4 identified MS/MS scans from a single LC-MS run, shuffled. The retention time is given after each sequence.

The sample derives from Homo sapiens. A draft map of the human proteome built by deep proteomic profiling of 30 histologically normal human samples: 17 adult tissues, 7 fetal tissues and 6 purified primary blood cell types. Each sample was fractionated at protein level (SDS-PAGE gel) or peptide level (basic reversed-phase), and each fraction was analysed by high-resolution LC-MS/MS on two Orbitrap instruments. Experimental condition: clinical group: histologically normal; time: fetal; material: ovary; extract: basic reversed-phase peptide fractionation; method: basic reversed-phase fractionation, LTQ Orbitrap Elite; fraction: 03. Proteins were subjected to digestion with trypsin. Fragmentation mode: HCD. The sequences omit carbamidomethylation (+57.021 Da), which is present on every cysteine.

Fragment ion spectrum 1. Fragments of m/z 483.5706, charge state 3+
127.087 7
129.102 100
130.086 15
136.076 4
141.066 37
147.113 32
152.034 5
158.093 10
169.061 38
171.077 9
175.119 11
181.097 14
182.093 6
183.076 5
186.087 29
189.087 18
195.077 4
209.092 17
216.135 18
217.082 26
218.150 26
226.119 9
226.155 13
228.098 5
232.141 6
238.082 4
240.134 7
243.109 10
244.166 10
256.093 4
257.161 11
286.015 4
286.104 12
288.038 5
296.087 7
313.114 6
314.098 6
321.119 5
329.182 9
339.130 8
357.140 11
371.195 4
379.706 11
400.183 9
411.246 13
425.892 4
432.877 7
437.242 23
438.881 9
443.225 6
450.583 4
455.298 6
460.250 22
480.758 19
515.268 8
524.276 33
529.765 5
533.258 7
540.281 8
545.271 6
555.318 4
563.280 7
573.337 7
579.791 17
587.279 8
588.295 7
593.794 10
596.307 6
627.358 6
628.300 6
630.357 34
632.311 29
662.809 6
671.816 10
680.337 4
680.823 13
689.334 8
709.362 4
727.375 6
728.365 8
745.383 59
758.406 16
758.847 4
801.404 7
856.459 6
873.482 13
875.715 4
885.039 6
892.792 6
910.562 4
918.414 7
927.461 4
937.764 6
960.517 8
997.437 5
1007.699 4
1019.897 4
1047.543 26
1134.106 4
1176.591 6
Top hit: ANSESSKDGLNQAK (99%)
Explained peaks: 147.113 [y1]; 218.150 [y2]; 460.250 [y4]; 573.337 [y5]; 630.357 [y6]; 745.383 [y7]; 873.482 [y8]; 437.242 [y8^2]; 960.517 [y9]; 480.758 [y9^2]; 1047.543 [y10]; 524.276 [y10^2]; 1176.591 [y11]; 632.311 [y12^2]; 689.334 [y13^2]; 186.087 [b2]; 129.102 [y1-H2O]; 130.086 [y1-NH3]; 329.182 [y3-NH3]; 443.225 [y4-NH3]; 727.375 [y7-H2O]; 728.365 [y7-NH3]; 856.459 [y8-NH3]; 515.268 [y10-H2O^2]; 579.791 [y11-H2O^2]; 680.337 [y13-H2O^2]; 680.823 [y13-NH3^2]; 169.061 [b2-NH3]; 256.093 [b3-NH3]; 158.093 [a2]; 189.087 [internal-SE-CO]; 216.135 [internal-SK]; 217.082 [internal-SE]; 243.109 [internal-NQ]; 400.183 [internal-DGLN]
Elution time: 11.1 minutes

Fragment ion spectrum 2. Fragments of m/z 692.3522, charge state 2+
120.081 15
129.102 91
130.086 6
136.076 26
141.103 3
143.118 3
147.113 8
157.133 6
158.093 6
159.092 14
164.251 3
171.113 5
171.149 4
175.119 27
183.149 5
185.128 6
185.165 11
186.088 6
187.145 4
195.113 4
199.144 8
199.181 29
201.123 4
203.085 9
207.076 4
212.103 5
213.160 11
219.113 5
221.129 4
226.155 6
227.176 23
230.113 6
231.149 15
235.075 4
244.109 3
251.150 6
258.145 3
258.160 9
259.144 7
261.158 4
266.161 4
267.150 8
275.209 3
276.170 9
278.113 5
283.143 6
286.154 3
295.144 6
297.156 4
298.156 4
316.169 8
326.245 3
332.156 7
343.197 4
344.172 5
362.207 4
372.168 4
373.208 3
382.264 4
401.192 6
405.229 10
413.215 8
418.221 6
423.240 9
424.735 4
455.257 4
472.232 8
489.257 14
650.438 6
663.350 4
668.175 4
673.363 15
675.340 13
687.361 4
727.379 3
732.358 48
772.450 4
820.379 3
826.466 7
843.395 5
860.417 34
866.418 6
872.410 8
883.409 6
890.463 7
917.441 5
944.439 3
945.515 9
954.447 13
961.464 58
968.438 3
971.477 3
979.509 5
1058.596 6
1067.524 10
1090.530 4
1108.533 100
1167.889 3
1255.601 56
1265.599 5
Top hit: KFFTQGWAGWR (99%)
Explained peaks: 175.119 [y1]; 418.221 [y3]; 489.257 [y4]; 675.340 [y5]; 732.358 [y6]; 860.417 [y7]; 961.464 [y8]; 1108.533 [y9]; 1255.601 [y10]; 276.170 [b2]; 423.240 [b3]; 158.093 [y1-NH3]; 344.172 [y2-NH3]; 401.192 [y3-NH3]; 472.232 [y4-NH3]; 843.395 [y7-NH3]; 944.439 [y8-NH3]; 1090.530 [y9-H2O]; 258.160 [b2-H2O]; 259.144 [b2-NH3]; 405.229 [b3-H2O]; 186.088 [internal-QG]; 212.103 [internal-TQ-H2O]; 230.113 [internal-TQ]; 244.109 [internal-GW]; 267.150 [internal-FF-CO]; 295.144 [internal-FF]; 372.168 [internal-QGW]; 120.081 [imm(F)]; 159.092 [imm(W)]
Elution time: 56.6 minutes

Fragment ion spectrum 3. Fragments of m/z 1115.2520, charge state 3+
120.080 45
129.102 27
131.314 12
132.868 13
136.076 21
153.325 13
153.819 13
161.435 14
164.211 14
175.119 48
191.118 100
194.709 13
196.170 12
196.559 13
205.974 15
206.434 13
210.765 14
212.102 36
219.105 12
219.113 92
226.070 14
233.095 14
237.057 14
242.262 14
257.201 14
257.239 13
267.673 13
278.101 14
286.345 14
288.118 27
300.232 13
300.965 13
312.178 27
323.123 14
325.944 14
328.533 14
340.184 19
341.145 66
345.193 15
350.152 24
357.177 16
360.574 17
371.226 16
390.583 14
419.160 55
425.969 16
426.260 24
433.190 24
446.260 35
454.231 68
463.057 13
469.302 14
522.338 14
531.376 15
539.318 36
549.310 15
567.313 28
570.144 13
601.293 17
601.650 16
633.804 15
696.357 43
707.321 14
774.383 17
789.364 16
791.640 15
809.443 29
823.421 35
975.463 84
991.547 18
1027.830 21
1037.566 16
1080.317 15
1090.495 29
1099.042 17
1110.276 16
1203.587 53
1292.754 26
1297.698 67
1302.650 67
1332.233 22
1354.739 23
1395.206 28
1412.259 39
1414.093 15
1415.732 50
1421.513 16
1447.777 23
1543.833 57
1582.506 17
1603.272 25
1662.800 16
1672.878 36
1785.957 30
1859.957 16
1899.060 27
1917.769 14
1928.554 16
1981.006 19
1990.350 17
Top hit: AFMTADLPNELIELLEKIVLDNSVFSEHR (99%)
Explained peaks: 175.119 [y1]; 312.178 [y2]; 774.383 [y6]; 975.463 [y8]; 1302.650 [y11]; 1415.732 [y12]; 1543.833 [y13]; 1672.878 [y14]; 1785.957 [y15]; 1899.060 [y16]; 1297.698 [y22^2]; 219.113 [b2]; 350.152 [b3]; 1090.495 [b10]; 1203.587 [b11]; 433.190 [b4-H2O]; 191.118 [a2]; 288.118 [internal-TAD]; 341.145 [internal-PNE]; 357.177 [internal-NEL]; 419.160 [internal-MTAD]; 454.231 [internal-LPNE]; 469.302 [internal-LIEL]; 567.313 [internal-PNELI]; 696.357 [internal-PNELIE]; 120.080 [imm(F)]
Elution time: 82.8 minutes

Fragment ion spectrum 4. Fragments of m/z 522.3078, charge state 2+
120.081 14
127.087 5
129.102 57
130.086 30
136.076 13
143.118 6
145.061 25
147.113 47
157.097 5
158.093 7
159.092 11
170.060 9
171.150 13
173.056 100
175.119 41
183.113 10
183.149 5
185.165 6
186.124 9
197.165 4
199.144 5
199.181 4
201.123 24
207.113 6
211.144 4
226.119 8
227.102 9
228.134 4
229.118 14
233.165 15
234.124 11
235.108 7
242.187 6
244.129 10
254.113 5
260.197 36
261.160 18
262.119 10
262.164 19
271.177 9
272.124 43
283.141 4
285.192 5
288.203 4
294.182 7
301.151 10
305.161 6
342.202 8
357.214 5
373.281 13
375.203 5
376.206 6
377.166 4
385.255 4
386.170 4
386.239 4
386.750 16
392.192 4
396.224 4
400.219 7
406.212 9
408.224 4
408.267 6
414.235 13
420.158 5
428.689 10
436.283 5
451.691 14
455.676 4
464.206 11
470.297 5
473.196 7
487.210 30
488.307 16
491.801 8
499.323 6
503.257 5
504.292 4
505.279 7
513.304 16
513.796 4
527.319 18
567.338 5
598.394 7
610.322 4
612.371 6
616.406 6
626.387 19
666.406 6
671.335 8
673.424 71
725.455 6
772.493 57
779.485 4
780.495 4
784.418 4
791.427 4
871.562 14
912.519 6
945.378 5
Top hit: [Carbamyl]-EVVGKDLLK (99%)
Explained peaks: 147.113 [y1]; 260.197 [y2]; 373.281 [y3]; 488.307 [y4]; 616.406 [y5]; 673.424 [y6]; 772.493 [y7]; 386.750 [y7^2]; 871.562 [y8]; 436.283 [y8^2]; 173.056 [b1]; 272.124 [b2]; 671.335 [b6]; 784.418 [b7]; 129.102 [y1-H2O]; 130.086 [y1-NH3]; 242.187 [y2-H2O]; 470.297 [y4-H2O]; 598.394 [y5-H2O]; 254.113 [b2-H2O]; 145.061 [a1]; 244.129 [a2]; 513.304 [p-H2O^2]; 513.796 [p-NH3^2]; 157.097 [internal-VG]; 171.150 [internal-VV-CO]; 186.124 [internal-GK]; 199.144 [internal-VV]; 201.123 [internal-DL-CO]; 229.118 [internal-DL]; 285.192 [internal-VGK]; 301.151 [internal-GKD]; 342.202 [internal-DLL]; 357.214 [internal-KDL]; 400.219 [internal-VGKD]; 414.235 [internal-GKDL]
Elution time: 47.1 minutes